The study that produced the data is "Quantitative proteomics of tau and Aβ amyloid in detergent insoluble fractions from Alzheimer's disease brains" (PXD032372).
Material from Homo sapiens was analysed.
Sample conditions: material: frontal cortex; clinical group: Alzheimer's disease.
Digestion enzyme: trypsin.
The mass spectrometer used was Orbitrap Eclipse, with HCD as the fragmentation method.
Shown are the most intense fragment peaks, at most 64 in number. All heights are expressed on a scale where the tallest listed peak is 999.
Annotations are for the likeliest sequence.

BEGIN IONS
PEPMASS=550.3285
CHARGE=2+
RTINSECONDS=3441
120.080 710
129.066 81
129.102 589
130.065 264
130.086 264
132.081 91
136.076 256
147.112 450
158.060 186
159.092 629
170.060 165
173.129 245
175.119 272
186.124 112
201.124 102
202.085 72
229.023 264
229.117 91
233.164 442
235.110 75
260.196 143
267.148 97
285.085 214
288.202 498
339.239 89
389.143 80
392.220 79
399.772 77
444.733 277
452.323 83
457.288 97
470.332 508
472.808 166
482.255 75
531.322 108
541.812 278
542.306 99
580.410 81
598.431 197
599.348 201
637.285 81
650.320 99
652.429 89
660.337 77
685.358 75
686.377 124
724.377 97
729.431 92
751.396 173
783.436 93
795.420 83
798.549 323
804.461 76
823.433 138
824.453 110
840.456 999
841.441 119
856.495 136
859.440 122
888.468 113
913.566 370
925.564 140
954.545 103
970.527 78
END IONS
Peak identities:
147.11 → y1
260.20 → y2
470.33 → y4
598.43 → y5
798.55 → y7
399.77 → y7²⁺
913.57 → y8
457.29 → y8²⁺
389.14 → b3
840.46 → b7
129.10 → y1-H2O
130.09 → y1-NH3
452.32 → y4-H2O
823.43 → b7-NH3
541.81 → prec-NH3²⁺
339.24 → internal IKP
159.09 → immonium W
Match: WDSIKPLLK
Estimated confidence: 0.99
Mods: none
Chemical formula: C53H86N12O13
Theoretical neutral mass: 1098.6437 Da
Precursor error: -1.2 ppm
Share of listed intensity explained: 42%
From protein: Triple functional domain protein (TRIO, O75962)
Observed mass: 1098.642 Da